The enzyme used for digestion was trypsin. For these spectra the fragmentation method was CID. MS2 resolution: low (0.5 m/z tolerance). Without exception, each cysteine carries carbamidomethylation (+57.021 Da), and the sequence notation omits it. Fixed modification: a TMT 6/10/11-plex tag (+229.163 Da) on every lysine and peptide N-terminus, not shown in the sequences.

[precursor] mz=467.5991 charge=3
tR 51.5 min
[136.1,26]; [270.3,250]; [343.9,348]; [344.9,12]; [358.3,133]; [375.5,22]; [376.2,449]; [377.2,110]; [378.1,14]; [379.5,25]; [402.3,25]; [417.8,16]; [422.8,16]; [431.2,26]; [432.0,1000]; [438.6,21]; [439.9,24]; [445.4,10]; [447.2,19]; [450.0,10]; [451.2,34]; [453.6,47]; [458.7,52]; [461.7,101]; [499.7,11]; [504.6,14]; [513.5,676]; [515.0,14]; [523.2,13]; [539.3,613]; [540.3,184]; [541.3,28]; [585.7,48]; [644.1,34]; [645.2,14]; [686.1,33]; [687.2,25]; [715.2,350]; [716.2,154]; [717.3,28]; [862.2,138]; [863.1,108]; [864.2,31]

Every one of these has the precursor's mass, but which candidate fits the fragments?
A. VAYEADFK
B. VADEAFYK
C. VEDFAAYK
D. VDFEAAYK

B

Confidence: high, 95%
Explained peaks:
136.1 → immonium Y
270.3 → y2++
343.9 → y3++
358.3 → b5++
376.2 → y1
377.2 → y1 13C
432.0 → b6++
461.7 → precursor-H2O+++
513.5 → b7++
539.3 → y2
540.3 → y2 13C
644.1 → b4
645.2 → b4 13C
686.1 → y3
715.2 → b5
716.2 → b5 13C
862.2 → b6